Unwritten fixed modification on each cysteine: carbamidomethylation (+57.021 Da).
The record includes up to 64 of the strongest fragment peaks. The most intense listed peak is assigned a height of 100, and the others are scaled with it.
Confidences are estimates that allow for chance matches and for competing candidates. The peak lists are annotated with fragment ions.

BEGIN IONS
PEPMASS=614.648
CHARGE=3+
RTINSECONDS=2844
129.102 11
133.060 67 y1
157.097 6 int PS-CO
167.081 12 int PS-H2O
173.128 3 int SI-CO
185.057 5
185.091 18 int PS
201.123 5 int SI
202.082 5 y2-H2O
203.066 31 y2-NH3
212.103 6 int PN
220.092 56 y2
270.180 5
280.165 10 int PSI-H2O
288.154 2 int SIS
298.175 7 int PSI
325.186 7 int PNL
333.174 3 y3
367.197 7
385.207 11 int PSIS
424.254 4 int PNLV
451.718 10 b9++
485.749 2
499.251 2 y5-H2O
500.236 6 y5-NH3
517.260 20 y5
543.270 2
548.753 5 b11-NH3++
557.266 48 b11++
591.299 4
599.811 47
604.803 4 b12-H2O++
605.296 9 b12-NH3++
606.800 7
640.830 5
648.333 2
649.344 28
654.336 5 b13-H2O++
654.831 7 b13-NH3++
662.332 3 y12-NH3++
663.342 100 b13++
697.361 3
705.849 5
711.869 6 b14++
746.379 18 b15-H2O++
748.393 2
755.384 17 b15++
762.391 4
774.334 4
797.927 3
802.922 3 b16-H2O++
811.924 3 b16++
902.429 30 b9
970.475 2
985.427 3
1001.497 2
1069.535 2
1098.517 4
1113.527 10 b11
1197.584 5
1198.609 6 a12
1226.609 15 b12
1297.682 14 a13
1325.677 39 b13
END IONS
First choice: KGASGTREDPNLVPSISN - 90%
Elemental formula: C76H128N24O29
Bonds covered: 8 of 17
Organism: Homo sapiens
Order not shown by the fragments: K1-D9, P10-N11

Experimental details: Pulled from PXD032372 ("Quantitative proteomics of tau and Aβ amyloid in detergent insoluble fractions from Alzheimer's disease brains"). Organism: Homo sapiens. Experimental condition: material: frontal cortex; clinical group: Alzheimer's disease. The proteins underwent Lys-N digestion. Peptides were fragmented with HCD and the spectra were recorded on Orbitrap Eclipse.